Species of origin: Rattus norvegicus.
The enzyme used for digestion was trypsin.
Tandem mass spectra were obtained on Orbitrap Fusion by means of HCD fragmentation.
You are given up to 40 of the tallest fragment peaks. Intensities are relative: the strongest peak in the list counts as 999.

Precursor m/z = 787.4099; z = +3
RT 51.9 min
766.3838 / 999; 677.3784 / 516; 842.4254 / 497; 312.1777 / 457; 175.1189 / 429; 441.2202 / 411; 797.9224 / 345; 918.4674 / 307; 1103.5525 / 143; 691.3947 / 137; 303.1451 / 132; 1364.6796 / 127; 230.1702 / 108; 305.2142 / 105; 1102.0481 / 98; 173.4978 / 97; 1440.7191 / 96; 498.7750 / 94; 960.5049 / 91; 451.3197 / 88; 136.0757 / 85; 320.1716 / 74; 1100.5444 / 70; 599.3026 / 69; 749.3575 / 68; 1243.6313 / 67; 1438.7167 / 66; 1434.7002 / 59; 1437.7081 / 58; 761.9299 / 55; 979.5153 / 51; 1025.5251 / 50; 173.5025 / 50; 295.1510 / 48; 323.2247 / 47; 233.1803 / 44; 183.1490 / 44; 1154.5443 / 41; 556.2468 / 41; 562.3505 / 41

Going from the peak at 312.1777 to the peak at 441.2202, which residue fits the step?
The observed gap, 129.0425, agrees with the residue mass of glutamate (E), 129.0426.

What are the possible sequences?
#1 (tmtpro)-GSLDYRPLTTADPIDEHR (confidence 99%)

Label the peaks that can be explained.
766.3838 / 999 y6+; 677.3784 / 516 b4+; 842.4254 / 497 y14++; 312.1777 / 457 y2+; 175.1189 / 429 y1+; 441.2202 / 411 y3+; 797.9224 / 345 b12++; 918.4674 / 307 n/a; 1103.5525 / 143 n/a; 691.3947 / 137 n/a; 303.1451 / 132 n/a; 1364.6796 / 127 y12+; 230.1702 / 108 n/a; 305.2142 / 105 intact tag; 1102.0481 / 98 n/a; 173.4978 / 97 n/a; 1440.7191 / 96 n/a; 498.7750 / 94 b6++; 960.5049 / 91 b15++; 451.3197 / 88 n/a; 136.0757 / 85 Imm-Y; 320.1716 / 74 internal-YR; 1100.5444 / 70 n/a; 599.3026 / 69 internal-PLTTAD; 749.3575 / 68 y6-NH3+; 1243.6313 / 67 n/a; 1438.7167 / 66 n/a; 1434.7002 / 59 n/a; 1437.7081 / 58 n/a; 761.9299 / 55 n/a; 979.5153 / 51 b6-NH3+; 1025.5251 / 50 n/a; 173.5025 / 50 n/a; 295.1510 / 48 y2-NH3+; 323.2247 / 47 n/a; 233.1803 / 44 n/a; 183.1490 / 44 n/a; 1154.5443 / 41 y10+; 556.2468 / 41 y4+; 562.3505 / 41 b3+